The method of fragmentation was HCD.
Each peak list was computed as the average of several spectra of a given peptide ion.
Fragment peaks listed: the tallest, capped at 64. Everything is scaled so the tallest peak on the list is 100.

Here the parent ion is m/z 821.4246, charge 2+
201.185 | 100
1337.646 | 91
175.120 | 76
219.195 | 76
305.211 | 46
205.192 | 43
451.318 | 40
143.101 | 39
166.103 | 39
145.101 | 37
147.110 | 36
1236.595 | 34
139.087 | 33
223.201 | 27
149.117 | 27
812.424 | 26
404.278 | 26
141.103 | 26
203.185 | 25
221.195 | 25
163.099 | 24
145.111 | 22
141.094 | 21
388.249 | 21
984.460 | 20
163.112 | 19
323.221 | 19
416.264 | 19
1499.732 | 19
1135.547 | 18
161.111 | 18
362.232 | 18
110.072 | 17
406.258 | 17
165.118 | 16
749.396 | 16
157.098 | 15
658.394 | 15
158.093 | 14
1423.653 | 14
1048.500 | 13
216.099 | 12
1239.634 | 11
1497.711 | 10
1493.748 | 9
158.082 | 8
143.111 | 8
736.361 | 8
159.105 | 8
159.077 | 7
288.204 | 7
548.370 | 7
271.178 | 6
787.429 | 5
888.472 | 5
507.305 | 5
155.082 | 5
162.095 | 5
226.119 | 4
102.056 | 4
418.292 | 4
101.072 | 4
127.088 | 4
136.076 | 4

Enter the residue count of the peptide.
It has 11 residues.

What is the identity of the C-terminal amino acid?
Residue: arginine (R).

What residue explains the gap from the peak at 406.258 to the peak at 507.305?
Here the gap is 101.047, a match for threonine (T) with its residue mass of 101.048.

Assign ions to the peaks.
y1 175.12
y2 288.20
y3 416.26
y5 658.39
y6 787.43
y7 888.47
y8 1048.50
y9 1135.55
y10 1236.60
b1 406.26
b2 507.31
b6 984.46
y1-NH3 158.09
y2-NH3 271.18
b4-H2O 736.36
b9-NH3 1337.65
p-H2O 2+ 812.42
imm Q 101.07
imm E 102.06
tag ion 305.21

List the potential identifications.
1) [iTRAQ8plex]-TTSC[Carbamidomethyl]TEIEQLR	0.99

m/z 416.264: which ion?
At m/z 416.264: y3, corresponding to the last 3 residues (QLR), charge 1+.

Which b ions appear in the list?
b1, b2 and b6.